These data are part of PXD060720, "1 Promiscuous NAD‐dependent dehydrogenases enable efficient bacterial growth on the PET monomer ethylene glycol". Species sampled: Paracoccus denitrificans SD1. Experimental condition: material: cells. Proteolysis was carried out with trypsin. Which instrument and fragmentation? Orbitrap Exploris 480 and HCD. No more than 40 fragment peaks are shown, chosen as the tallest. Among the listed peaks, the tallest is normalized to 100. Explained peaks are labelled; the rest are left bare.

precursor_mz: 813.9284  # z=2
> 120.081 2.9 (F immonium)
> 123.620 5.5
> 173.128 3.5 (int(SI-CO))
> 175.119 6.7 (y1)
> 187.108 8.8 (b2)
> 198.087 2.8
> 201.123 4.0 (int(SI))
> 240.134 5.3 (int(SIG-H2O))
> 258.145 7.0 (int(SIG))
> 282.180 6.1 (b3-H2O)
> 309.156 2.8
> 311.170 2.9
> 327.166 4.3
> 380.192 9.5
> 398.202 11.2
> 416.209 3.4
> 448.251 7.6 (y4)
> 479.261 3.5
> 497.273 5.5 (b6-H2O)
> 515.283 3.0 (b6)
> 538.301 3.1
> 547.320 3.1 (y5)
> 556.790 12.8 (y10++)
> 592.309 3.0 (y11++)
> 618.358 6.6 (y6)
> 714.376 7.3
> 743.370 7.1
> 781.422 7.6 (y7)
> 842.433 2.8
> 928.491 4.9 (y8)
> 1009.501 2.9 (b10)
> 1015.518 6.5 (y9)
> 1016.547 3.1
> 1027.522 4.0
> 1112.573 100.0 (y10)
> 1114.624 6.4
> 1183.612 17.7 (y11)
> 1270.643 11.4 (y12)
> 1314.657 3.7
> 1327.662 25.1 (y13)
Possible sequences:
- VSIGSAPSFYAVATTR | confident, 99%
Modified residues: none
Precursor mass error: +0.6 ppm
Bonds covered: 12 of 15
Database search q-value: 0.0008
Source protein: Transmembrane protein (Pden_2733, A1B5M3)
Position in protein: 102-117
Taxon: Paracoccus denitrificans
Neutral mass: 1625.842 Da